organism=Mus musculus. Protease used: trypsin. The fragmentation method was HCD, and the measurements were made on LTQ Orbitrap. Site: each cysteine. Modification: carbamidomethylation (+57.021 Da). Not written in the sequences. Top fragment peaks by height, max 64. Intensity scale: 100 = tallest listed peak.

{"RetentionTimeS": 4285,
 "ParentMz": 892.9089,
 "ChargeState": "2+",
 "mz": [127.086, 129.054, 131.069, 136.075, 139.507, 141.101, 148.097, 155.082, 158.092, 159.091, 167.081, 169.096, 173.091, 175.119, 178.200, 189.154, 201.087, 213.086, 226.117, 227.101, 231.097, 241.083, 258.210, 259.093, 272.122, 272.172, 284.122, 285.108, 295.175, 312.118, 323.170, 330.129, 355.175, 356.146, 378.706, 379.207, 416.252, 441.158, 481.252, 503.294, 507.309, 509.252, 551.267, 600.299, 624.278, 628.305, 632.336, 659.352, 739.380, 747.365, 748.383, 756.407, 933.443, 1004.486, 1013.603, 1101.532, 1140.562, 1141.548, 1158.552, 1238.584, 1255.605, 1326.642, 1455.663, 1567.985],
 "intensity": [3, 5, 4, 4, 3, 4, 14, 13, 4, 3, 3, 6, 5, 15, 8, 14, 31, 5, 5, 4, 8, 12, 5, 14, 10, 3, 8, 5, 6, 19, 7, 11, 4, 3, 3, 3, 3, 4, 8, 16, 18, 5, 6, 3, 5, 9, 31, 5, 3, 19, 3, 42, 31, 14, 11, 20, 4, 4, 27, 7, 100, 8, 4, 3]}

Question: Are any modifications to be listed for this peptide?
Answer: No.

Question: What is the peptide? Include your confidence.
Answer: EEAEAPGPAWDESQLR
Estimated probability: 0.99

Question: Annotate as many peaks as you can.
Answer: 175.119 = y1, 503.294 = y4, 632.336 = y5, 747.365 = y6, 933.443 = y7, 1004.486 = y8, 1101.532 = y9, 551.267 = y9 2+, 1158.552 = y10, 1255.605 = y11, 628.305 = y11 2+, 1326.642 = y12, 259.093 = b2, 330.129 = b3, 158.092 = y1-NH3, 1238.584 = y11-NH3, 241.083 = b2-H2O, 312.118 = b3-H2O, 441.158 = b4-H2O, 231.097 = a2, 127.086 = internal-PG-CO, 141.101 = internal-AP-CO, 155.082 = internal-PG, 169.096 = internal-AP, 173.091 = internal-EA-CO, 201.087 = internal-EA, 226.117 = internal-APG, 272.122 = internal-AEA, 323.170 = internal-APGP, 355.175 = internal-PAW, 509.252 = internal-PGPAW, 624.278 = internal-PGPAWD, 159.091 = Imm-W

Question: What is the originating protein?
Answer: Hypoxia-inducible factor 1-alpha inhibitor (Hif1an, Q8BLR9), residues 18 to 33.

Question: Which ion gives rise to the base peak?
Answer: m/z 1255.605 represents y11, namely the last 11 residues (PGPAWDESQLR), charge 1+.

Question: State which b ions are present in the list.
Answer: b2 and b3.